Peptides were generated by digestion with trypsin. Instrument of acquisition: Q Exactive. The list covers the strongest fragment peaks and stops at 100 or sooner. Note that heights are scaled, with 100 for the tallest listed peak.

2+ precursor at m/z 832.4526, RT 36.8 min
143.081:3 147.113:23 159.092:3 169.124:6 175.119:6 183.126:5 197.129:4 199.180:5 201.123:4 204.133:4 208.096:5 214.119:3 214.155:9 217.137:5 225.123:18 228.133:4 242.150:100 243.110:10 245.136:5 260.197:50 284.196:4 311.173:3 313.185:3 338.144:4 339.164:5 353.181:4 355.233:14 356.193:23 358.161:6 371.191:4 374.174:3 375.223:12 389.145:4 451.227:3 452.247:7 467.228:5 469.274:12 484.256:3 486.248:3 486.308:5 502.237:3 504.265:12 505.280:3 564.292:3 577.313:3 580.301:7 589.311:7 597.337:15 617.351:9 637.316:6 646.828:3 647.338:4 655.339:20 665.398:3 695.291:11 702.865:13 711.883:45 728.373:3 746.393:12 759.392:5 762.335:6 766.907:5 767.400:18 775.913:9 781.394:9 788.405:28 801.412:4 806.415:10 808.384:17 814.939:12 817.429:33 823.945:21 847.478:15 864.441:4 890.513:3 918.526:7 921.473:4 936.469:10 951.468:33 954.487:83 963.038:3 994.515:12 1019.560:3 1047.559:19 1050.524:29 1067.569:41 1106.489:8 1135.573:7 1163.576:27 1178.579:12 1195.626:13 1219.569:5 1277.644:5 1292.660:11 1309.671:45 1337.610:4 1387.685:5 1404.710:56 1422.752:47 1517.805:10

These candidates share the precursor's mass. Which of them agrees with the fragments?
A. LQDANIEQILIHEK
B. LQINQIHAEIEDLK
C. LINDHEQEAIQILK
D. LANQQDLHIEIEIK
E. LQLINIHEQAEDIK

(B)
The matched b and y ions number 9 for A, 25 for B, 8 for C, 7 for D and 15 for E.

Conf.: 99%
Explained peaks: 147.113 = y1; 214.155 = a2; 225.123 = b2-NH3; 228.133 = internal-IN; 242.150 = b2; 243.110 = internal-NQ; 260.197 = y2; 338.144 = internal-HAE; 355.233 = b3; 356.193 = internal-QIN; 358.161 = internal-IED; 375.223 = y3; 451.227 = internal-IHAE; 452.247 = b4-NH3; 469.274 = b4; 504.265 = y4; 580.301 = b5-NH3; 589.311 = y10-H2O++; 597.337 = b5; 617.351 = y5; 646.828 = y11-NH3++; 655.339 = y11++; 702.865 = b12++; 711.883 = y12++; 728.373 = y6-H2O; 746.393 = y6; 759.392 = b13++; 766.907 = y13-H2O++; 767.400 = y13-NH3++; 775.913 = y13++; 817.429 = y7; 823.945 = precursor-NH3++; 847.478 = b7; 936.469 = y8-H2O; 954.487 = y8; 1019.560 = a9; 1047.559 = b9; 1067.569 = y9; 1195.626 = y10; 1292.660 = y11-NH3; 1309.671 = y11; 1387.685 = b12-NH3; 1404.710 = b12; 1422.752 = y12; 1517.805 = b13